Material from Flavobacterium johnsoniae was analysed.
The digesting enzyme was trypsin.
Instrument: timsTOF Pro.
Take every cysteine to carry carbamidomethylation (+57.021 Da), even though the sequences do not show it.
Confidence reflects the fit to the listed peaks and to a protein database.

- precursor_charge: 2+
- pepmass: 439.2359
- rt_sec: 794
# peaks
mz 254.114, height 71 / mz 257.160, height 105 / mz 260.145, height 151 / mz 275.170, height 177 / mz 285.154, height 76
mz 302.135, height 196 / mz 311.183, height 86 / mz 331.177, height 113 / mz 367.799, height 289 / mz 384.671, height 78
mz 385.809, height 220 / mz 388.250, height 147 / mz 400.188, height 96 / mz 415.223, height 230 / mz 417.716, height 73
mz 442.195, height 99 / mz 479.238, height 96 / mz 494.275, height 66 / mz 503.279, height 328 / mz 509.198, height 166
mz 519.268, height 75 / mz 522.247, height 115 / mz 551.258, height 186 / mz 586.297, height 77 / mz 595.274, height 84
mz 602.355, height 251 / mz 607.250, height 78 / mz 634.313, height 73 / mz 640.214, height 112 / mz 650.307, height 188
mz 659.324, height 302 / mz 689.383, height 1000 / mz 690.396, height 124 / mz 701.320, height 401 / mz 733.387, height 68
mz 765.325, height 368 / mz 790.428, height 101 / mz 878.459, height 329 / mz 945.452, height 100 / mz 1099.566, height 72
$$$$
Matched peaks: 275.170 -> y2; 388.250 -> y3; 503.279 -> y4; 602.355 -> y5; 689.383 -> y6; 790.428 -> y7; 257.160 -> y2-H2O; 302.135 -> int. SVD
Top hit: STSVDIQK 0.99
Modified residues: none
Chemical formula: C36H64N10O15
Error: +2.3 ppm
Matched intensity: 33%
Cleavages seen: 6 of 7
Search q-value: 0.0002
Source protein: Hypothetical lipoprotein (Fjoh_3705, A5FDK5)
Protein positions: 38-45
Observed mass: 876.457 Da
Order not fixed by the main ion series: Q7-K8